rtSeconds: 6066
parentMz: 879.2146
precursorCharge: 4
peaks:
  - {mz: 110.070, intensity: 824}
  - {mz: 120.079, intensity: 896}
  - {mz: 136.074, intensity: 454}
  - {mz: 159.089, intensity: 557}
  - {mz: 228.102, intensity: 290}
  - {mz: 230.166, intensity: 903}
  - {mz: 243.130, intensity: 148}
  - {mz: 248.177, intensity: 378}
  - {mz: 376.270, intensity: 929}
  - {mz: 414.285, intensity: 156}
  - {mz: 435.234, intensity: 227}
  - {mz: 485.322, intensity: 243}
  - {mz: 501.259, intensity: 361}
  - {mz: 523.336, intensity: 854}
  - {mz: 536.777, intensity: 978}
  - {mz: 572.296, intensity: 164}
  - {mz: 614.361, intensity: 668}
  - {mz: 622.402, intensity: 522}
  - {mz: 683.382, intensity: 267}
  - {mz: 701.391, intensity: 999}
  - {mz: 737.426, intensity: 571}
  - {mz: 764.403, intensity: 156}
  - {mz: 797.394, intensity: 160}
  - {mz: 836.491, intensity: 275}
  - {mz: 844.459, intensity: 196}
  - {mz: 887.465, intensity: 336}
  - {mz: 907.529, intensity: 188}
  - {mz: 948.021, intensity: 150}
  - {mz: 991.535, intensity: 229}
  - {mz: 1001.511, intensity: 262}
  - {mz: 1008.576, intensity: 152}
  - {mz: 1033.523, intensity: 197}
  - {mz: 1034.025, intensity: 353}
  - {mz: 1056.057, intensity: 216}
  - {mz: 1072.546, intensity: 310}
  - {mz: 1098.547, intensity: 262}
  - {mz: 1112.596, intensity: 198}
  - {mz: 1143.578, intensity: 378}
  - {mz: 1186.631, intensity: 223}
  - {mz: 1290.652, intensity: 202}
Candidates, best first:
1. (tmt)-ALAESWNAAFLESSAK(tmt)ENQTAVDVFK(tmt) | confident, 99%
Mods: a TMT 6/10/11-plex tag on the N-terminus, a TMT 6/10/11-plex tag on K16 and a TMT 6/10/11-plex tag on K26; Precursor mass error: -13.3 ppm; Backbone bonds with an ion: 19 of 25; From protein: GTP-binding protein Rheb (Rheb, Q921J2); Position in protein: 136-161; Organism: Mus musculus; Observed mass: 3512.829 Da
Explained peaks: 376.270 y1 | 523.336 y2 | 622.402 y3 | 737.426 y4 | 836.491 y5 | 907.529 y6 | 1008.576 y7 | 948.021 y13²⁺ | 991.535 y14²⁺ | 1056.057 y15²⁺ | 1112.596 y16²⁺ | 414.285 b2 | 485.322 b3 | 614.361 b4 | 701.391 b5 | 887.465 b6 | 1001.511 b7 | 1072.546 b8 | 1143.578 b9 | 1290.652 b10 | 683.382 b5-H2O | 243.130 int LE | 120.079 imm. F | 159.089 imm. W | 230.166 whole tag

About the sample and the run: Source organism: Mus musculus. Conditions of this sample: run type: fraction series; material: striatum; mixed conditions: vehicle + L-dopa and sitagliptin + L-dopa; fraction: fraction 11. The protease used was trypsin. Spectra from Orbitrap Exploris 240, fragmentation method HCD.